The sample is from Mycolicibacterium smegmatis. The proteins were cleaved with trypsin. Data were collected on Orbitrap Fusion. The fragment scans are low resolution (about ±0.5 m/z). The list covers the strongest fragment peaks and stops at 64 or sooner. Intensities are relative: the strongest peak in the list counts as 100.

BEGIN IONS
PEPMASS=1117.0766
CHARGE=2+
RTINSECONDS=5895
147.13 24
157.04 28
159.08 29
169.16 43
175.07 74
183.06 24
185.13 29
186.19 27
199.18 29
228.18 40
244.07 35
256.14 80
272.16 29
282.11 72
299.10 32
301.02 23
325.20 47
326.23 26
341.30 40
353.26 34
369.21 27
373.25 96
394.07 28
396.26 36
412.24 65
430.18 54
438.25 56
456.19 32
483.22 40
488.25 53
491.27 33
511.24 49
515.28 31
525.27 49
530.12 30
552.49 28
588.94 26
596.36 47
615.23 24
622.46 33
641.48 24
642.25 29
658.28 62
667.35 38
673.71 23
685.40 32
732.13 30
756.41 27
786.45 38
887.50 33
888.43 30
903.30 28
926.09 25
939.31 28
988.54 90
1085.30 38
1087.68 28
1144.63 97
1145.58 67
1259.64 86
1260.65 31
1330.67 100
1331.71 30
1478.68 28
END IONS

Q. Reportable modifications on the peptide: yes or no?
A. No, none to report.

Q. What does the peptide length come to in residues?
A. The peptide has 23 residues.

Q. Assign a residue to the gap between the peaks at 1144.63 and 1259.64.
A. Gap of 115.01 observed, consistent with residue mass 115.03 for aspartate (D).

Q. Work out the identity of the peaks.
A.
a2 147.13
b2-H2O 157.04
y1 or b2 175.07
b3-H2O 244.07
y2-H2O 256.14
y3 373.25
b5-H2O 412.24
b5 430.18
y4 488.25
a6 515.28
b6-H2O 525.27
b7-H2O 596.36
y6 658.28
b8-H2O 667.35
b8 685.40
b9 756.41
y7 786.45
y8 887.50
y9 988.54
y10 1087.68
y11 1144.63
y11 isotope 1145.58
y12 1259.64
y12 isotope 1260.65
y13 1330.67
y13 isotope 1331.71

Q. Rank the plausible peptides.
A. SSSPALAAAFADGVTTQGLDVVR
Estimated confidence: secure, 99%

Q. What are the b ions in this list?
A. b5, b8 and b9.